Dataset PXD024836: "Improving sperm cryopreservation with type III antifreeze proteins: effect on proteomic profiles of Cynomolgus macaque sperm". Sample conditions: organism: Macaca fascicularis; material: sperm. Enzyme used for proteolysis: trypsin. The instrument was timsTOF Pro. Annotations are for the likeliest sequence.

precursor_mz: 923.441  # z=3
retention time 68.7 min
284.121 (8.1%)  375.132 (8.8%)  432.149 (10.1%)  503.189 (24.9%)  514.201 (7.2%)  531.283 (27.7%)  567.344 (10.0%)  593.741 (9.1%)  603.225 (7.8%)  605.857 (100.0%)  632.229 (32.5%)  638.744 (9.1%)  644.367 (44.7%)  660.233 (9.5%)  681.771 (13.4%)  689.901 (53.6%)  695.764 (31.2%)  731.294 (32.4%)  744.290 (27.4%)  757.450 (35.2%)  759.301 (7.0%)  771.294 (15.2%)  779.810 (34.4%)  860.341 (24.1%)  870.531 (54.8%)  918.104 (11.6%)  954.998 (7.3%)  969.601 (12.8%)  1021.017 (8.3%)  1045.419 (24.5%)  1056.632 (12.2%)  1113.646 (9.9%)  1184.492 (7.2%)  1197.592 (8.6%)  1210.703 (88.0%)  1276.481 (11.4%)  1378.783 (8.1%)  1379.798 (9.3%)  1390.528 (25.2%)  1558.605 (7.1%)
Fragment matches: 531.28 y4 | 644.37 y5 +L | 757.45 y6 +L | 870.53 y7 +I | 969.60 y8 +V | 1056.63 y9 +S | 1113.65 y10 +G | 1210.70 y11 +P | 605.86 y11^2 | 1378.78 y13 +PA | 689.90 y13^2 | 955.00 y18^2 | 1197.59 y23^2 | 375.13 b3 +DC[Carbamidomethyl]V | 432.15 b4 +G | 503.19 b5 +A | 632.23 b6 +E | 731.29 b7 +V | 860.34 b8 +E | 1045.42 b10 +NA | 1276.48 b12 +C[Carbamidomethyl]A | 1390.53 b13 +N | 1558.61 b15 +PA | 567.34 int. PGSVIL | 1379.80 y13 isotope
Assignment: DC[Carbamidomethyl]VGAEVENAC[Carbamidomethyl]ANPAPGSVILLENLR
Estimated confidence: secure, 99%
Other candidates: none close
Explained intensity: 77%; Backbone bonds with an ion: 17 of 25